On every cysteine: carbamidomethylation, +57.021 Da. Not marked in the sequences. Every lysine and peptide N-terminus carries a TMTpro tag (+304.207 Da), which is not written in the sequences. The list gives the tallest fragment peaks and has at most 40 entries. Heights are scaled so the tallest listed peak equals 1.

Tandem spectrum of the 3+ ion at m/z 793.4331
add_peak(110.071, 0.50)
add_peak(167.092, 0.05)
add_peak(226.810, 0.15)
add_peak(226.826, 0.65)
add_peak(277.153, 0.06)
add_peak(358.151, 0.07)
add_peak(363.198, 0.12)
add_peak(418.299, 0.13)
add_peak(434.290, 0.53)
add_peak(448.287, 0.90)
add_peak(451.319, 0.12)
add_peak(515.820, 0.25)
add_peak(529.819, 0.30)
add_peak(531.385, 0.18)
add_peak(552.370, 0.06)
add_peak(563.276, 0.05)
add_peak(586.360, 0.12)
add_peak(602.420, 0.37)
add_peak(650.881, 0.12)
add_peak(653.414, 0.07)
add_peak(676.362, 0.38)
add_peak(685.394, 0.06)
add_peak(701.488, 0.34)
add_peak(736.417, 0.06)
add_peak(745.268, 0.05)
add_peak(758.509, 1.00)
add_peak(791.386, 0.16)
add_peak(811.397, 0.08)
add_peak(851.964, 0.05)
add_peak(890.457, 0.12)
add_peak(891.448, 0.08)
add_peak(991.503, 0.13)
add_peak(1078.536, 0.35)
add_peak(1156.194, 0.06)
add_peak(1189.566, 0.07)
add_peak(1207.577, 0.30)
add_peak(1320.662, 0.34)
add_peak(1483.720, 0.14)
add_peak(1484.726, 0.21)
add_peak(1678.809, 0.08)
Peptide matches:
- LLAVGHYLESTVDIAESTR | 0.99
Precursor error: -1.6 ppm | Observed mass: 2377.277 Da | Stretches of unproven order: A15-E16, S17-R19
Assignments:
b5 758.509
b6²⁺ 448.287
imm(H) 110.071
y6 676.362
b3 602.420
y10 1078.536
y12 1320.662
b4 701.488
b7²⁺ 529.819
y11 1207.577
y13 M+1 1484.726
b2 531.385
y7 791.386
y13 1483.720
y9 991.503
b1 418.299
b9²⁺ 650.881
y3 363.198
y8 890.457
b8²⁺ 586.360
GHY internal 358.151
y11-H2O 1189.566
YL internal 277.153
b10-H2O²⁺ 685.394
y5 563.276
b13²⁺ 851.964

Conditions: Digestion enzyme: trypsin. Data were collected on Orbitrap Fusion Lumos.